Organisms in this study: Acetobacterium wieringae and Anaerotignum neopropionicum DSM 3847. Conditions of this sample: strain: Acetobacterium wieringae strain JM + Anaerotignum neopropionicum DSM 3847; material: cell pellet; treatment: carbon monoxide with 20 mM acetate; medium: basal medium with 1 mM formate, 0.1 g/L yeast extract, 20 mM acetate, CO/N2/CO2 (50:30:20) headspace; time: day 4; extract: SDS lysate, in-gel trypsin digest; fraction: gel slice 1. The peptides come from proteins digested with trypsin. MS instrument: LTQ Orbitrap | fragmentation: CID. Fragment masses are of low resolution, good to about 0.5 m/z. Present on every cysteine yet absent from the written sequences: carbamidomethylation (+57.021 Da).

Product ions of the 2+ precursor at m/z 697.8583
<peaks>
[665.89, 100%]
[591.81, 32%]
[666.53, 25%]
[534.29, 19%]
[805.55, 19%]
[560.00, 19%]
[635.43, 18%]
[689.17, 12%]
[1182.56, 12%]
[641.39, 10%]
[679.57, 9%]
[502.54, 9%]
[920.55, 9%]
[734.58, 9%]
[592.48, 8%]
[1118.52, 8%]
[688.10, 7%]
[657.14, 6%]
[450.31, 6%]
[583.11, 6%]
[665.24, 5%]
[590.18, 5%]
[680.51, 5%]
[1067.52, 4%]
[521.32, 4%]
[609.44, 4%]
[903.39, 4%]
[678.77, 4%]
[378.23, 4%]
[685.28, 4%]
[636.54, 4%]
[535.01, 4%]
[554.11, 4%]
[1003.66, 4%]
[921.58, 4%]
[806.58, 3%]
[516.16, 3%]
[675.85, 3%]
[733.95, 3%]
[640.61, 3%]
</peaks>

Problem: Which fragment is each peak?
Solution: 450.31: y3 +FKR, 521.32: y4 +A, 635.43: y5 +N, 734.58: y6 +V, 805.55: y7 +A, 920.55: y8 +D, 1067.52: y9 +M(ox), 534.29: y9++, 1182.56: y10 +D, 591.81: y10++, 641.39: y11++ +V, 590.18: b5, 689.17: precursor-H2O++, 636.54: y5 13C, 806.58: y7 13C, 921.58: y8 13C

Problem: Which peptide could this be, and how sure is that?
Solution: IVDM(ox)DAVNAFKR - high

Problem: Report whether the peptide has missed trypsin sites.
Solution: Cleavage did not occur after K11; the total is 1.

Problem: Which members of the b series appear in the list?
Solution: b5.

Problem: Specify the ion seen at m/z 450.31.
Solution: The ion at m/z 450.31 is y3, corresponding to the last 3 residues (FKR), charge 1+.